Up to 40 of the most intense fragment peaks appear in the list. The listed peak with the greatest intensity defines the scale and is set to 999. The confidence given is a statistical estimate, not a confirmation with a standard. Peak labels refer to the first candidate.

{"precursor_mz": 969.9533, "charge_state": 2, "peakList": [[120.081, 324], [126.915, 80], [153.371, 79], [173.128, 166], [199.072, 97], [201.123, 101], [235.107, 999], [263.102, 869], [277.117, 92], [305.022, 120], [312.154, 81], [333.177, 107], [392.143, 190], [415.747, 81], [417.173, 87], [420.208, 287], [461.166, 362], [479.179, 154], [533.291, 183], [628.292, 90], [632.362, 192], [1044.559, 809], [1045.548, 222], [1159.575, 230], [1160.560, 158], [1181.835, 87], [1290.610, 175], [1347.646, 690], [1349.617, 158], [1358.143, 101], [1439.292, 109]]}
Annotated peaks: y3+ at 333.177 | y4+ at 420.208 | y5+ at 533.291 | y6+ at 632.362 | y10+ at 1044.559 | y11+ at 1159.575 | y12+ at 1290.610 | y13+ at 1347.646 | b2+ at 263.102 | b3+ at 392.143 | b4+ at 479.179 | b4-H2O+ at 461.166 | a2+ at 235.107 | internal-SL-CO at 173.128 | internal-SL at 201.123 | internal-FE at 277.117 | imm. F at 120.081
Sequence: DFESLGMDPDTVVLSGEK [0.99]
PTMs: none | Chemical formula: C83H131N19O32S | Matched intensity: 79% | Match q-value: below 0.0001 | From protein: Protein translocase subunit SecDF (secDF, O32047) | Protein positions: 504-521

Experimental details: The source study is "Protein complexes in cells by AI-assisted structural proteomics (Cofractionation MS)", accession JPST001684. The sample comes from Bacillus subtilis subsp. subtilis str. 168. The peptides result from digestion with trypsin. The spectra were recorded on Q Exactive.